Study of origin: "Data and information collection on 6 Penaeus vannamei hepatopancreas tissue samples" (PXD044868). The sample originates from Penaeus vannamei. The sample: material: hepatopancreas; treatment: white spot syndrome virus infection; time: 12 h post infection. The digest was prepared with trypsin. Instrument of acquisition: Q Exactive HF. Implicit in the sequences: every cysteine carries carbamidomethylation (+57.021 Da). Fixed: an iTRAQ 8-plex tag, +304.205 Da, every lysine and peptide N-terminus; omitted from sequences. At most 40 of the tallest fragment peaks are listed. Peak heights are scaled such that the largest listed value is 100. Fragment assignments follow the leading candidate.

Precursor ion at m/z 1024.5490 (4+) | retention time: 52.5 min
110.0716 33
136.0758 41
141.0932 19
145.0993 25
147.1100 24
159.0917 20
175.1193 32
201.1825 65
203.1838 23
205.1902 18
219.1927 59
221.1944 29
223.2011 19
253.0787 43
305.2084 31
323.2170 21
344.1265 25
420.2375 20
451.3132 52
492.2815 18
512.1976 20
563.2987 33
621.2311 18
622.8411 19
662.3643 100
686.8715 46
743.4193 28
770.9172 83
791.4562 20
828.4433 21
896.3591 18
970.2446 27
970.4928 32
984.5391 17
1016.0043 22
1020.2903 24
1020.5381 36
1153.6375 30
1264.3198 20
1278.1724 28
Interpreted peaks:
m/z 770.9172: y11^2+
m/z 686.8715: b9^2+
m/z 1020.5381: p-17^4+ 13C
m/z 175.1193: y1
m/z 1278.1724: b16^2+
m/z 743.4193: b10^2+
m/z 1020.2903: p-17^4+
m/z 828.4433: y12^2+
m/z 420.2375: b1
m/z 622.8411: b8^2+
Candidate peptides:
#1 DRPIEESLQLFEDMKN(+0.98)GKFEEGEATLR [leaning]
#2 DRPIEESLQLFEDMKNGKFEEGEATLR isolated at M+1 [doubtful]
A deamidated peptide is hard to tell from a heavier isotope of the unmodified one.